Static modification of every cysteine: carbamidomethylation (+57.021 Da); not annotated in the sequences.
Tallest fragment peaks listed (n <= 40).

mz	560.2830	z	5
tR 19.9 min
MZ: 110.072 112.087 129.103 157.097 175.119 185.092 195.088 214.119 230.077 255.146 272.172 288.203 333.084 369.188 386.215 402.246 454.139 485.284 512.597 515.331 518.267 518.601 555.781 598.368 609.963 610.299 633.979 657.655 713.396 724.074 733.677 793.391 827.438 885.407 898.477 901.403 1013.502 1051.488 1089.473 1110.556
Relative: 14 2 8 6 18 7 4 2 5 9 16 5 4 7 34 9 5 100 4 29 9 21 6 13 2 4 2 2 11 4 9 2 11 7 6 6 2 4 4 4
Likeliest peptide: PSGQTEREPKPGPSHNQAANDIVNPR isolated at M+1
How sure: probable
Not ruled out: -
Mods: none; Formula: C116H186N40O41; Explained intensity: 71%; Backbone bonds with an ion: 13 of 25; Protein match: E3 ubiquitin-protein ligase RNF216 (RNF216, Q9NWF9); Protein positions: 91-116; Species: Homo sapiens; Neutral mass: 2796.379 Da (M+1 peak)
Annotation: 485.28 y4, 386.22 y3, 175.12 y1, 272.17 y2, 110.07 immonium H, 598.37 y5, 827.44 y7, 713.40 y6, 733.68 b21+++, 255.15 y2-NH3, 185.09 b2, 885.41 b8, 369.19 y3-NH3, 157.10 a2, 555.78 b10++, 898.48 y8, 230.08 int. ND, 610.30 b17+++ isotope, 1110.56 b10, 214.12 a3, 112.09 immonium R-NH3, 609.96 b17+++, 793.39 b15++

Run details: Species: Homo sapiens. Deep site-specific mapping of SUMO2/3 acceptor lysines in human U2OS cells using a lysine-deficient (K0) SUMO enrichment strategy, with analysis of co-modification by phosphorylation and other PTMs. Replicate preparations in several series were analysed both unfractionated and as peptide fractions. Conditions of this sample: strain: U2OS; material: cells; method: Q Exactive HF; fraction: F1. Digestion enzyme: trypsin. MS/MS fragmentation: HCD.